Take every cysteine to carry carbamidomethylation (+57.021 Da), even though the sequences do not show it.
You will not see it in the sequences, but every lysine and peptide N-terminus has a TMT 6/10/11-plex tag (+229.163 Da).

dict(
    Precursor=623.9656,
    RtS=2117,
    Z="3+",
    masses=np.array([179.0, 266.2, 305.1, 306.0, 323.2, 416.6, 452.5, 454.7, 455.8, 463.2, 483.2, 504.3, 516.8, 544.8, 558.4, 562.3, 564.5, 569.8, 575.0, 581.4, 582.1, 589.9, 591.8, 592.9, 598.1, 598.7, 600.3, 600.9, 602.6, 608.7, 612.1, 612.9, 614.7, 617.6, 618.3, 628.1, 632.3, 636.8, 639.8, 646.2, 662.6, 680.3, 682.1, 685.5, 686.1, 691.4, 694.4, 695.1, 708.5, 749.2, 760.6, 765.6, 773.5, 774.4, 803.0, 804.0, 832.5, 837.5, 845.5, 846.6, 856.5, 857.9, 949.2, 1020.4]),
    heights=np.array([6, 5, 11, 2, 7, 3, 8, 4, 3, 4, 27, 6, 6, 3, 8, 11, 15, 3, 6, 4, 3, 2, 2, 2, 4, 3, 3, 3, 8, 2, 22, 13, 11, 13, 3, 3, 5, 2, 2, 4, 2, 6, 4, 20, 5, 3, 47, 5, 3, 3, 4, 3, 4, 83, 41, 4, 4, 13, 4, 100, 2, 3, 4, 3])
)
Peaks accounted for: [(179.0, "y1"), (266.2, "y2"), (323.2, "y3"), (483.2, "y4"), (646.2, "y5"), (636.8, "y11^2+"), (832.5, "b6"), (562.3, "b9^2+"), (694.4, "b11^2+"), (774.4, "b12^2+"), (803.0, "b13^2+"), (846.6, "b14^2+"), (305.1, "y3-H2O"), (685.5, "b11-H2O^2+"), (837.5, "b14-H2O^2+")]
Proposed sequence: AIIAPHAGYTYCGSC, near certain
Elemental formula: C79[13C]4H125N20[15N]O24S2 | Calculated monoisotopic mass: 1868.8752 Da | Observed mass: 1868.875 Da | Order not shown by the fragments: A1-A4, P5-H6, A7-Y9

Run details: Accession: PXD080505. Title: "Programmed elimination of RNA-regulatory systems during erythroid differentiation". Species in the dataset: Homo sapiens and Mus musculus. Sample conditions: material: sorted blood reticulocytes; method: TMT multiplexed, SPS-MS3 with FAIMS; fraction: BPRP fraction 10. Proteins were digested with trypsin. For these spectra the fragmentation method was CID. Fragment m/z values are accurate only to about 0.5.